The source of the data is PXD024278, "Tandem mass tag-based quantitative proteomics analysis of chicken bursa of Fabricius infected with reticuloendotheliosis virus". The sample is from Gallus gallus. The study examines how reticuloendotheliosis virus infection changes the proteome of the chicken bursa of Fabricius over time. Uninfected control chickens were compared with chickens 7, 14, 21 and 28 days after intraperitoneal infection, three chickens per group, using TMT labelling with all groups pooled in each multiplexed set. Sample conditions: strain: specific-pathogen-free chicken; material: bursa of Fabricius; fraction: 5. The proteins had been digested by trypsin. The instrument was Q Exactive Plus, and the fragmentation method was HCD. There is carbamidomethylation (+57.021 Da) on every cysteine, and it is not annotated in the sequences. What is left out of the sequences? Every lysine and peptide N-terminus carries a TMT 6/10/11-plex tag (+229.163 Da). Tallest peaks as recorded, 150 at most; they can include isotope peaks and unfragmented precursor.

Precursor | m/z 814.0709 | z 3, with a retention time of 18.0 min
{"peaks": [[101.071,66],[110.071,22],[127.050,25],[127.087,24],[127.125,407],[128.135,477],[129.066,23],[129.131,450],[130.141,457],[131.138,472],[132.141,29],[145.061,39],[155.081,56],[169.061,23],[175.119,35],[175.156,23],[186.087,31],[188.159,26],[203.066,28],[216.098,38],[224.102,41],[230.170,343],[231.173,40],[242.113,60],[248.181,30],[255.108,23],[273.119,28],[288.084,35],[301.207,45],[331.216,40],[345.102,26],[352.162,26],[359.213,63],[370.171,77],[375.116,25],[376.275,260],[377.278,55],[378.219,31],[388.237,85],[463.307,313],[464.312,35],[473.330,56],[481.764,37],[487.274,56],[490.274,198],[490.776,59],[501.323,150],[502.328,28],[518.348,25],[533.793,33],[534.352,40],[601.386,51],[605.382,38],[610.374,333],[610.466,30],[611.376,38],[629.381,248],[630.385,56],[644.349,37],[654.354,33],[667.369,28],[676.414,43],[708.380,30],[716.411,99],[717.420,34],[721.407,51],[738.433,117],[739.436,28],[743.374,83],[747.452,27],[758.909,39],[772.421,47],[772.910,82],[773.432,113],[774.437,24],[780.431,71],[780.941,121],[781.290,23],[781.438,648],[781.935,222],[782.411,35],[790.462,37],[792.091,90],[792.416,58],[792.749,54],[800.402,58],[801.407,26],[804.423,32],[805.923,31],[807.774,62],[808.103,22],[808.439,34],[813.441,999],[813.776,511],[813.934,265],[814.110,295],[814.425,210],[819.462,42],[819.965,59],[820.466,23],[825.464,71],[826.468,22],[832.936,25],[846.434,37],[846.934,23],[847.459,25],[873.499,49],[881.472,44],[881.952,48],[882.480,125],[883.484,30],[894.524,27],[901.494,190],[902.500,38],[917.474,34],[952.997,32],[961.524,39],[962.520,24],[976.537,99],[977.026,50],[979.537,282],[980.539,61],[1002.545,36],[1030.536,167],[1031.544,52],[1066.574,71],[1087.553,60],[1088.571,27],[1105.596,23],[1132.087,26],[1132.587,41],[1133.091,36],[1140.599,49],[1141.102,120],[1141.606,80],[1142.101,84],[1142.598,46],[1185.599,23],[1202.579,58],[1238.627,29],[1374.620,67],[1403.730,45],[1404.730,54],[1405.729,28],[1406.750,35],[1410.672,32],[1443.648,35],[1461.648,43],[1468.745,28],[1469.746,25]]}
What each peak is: Q immonium 101.071 | internal-SG-H2O 127.050 | internal-PG-CO 127.087 | reporter ion 127.125 | reporter ion 128.135 | reporter ion 129.131 | reporter ion 130.141 | reporter ion 131.138 | reporter ion M+1 132.141 | internal-SG 145.061 | internal-PG 155.081 | internal-GQ 186.087 | internal-DS 203.066 | internal-QS 216.098 | internal-SPG-H2O 224.102 | cleaved tag 230.170 | cleaved tag M+1 231.173 | internal-SPG 242.113 | internal-QSG-H2O 255.108 | internal-QSG 273.119 | internal-N[Deamidated]GD 288.084 | b1 301.207 | internal-GN[Deamidated]GD 345.102 | internal-PGSQ 370.171 | internal-N[Deamidated]GDS 375.116 | y1 376.275 | y1 M+1 377.278 | b2 388.237 | y2 463.307 | y2 M+1 464.312 | a3 473.330 | y7-NH3++ 481.764 | y7++ 490.274 | y7++ M+1 490.776 | b3 501.323 | b3 M+1 502.328 | y8++ 533.793 | a4 601.386 | y3 610.374 | y3 M+1 611.376 | b4 629.381 | b4 M+1 630.385 | b5 716.411 | b5 M+1 717.420 | y4-NH3 721.407 | y4 738.433 | y4 M+1 739.436 | b6 773.432 | b6 M+1 774.437 | y5 825.464 | y5 M+1 826.468 | a7 873.499 | y6 882.480 | y6 M+1 883.484 | b7 901.494 | b7 M+1 902.500 | y7-H2O 961.524 | y7-H2O M+1 962.520 | y7 979.537 | y7 M+1 980.539 | a8 1002.545 | b8 1030.536 | b8 M+1 1031.544 | y8 1066.574 | b9 1087.553 | b10 1202.579 | y10 1238.627 | b12 1374.620 | y12 1410.672 | b13-H2O 1443.648 | b13 1461.648
Possible peptides:
1. ASLQSGQEGN[Deamidated]GDSPGSQFSK	99%
Modified residues: deamidation on N10
Elemental formula: C96[13C]8H164N26[15N]2O39
Calculated monoisotopic mass: 2439.1920 Da
Explained intensity: 54%
Cleavages seen: 18 of 19
Precursor neutral mass: 2439.191 Da